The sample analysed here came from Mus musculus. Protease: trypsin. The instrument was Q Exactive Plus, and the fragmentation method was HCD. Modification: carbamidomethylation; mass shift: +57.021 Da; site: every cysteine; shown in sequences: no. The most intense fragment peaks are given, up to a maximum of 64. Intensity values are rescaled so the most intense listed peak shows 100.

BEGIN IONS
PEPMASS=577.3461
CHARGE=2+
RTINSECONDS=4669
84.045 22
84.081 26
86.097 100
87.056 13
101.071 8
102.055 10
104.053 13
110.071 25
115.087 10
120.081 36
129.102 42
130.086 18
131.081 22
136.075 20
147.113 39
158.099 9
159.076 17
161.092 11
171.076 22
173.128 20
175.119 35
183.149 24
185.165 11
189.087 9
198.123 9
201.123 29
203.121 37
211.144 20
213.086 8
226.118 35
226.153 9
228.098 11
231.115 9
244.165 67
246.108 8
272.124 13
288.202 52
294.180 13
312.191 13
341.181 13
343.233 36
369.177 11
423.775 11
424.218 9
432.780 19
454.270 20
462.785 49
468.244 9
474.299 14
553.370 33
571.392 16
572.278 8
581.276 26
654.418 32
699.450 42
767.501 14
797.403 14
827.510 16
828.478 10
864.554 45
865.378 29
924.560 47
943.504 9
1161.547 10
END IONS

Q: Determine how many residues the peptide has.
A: It contains 11 residues.

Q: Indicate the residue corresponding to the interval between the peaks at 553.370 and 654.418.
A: The gap equals 101.048 and corresponds to threonine (T), which has a residue mass of 101.048.

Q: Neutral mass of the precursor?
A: 1152.678 Da [(m/z − 1.00728) × 2].

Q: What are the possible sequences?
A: {"TSTPLTPLPVK": "very strong, 98%"}

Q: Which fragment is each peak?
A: 86.10 is imm. L/I, 864.55 is y8, 129.10 is y1-H2O, 147.11 is y1, 343.23 is y3, 553.37 is y5, 654.42 is y6, 84.08 is imm. K-NH3, 171.08 is b2-H2O, 432.78 is y8^2, 130.09 is y1-NH3, 767.50 is y7, 474.30 is y9-H2O^2, 294.18 is internal TPL-H2O, 272.12 is b3-H2O, 312.19 is internal TPL, 423.78 is y8-H2O^2, 161.09 is a2, 369.18 is b4-H2O, 189.09 is b2

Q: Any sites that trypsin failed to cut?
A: It has none.

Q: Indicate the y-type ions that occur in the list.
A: y1, y3, y5, y6, y7 and y8.

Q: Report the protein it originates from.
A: [F-actin]-monooxygenase MICAL3 (Mical3, Q8CJ19), residues 1287 to 1297.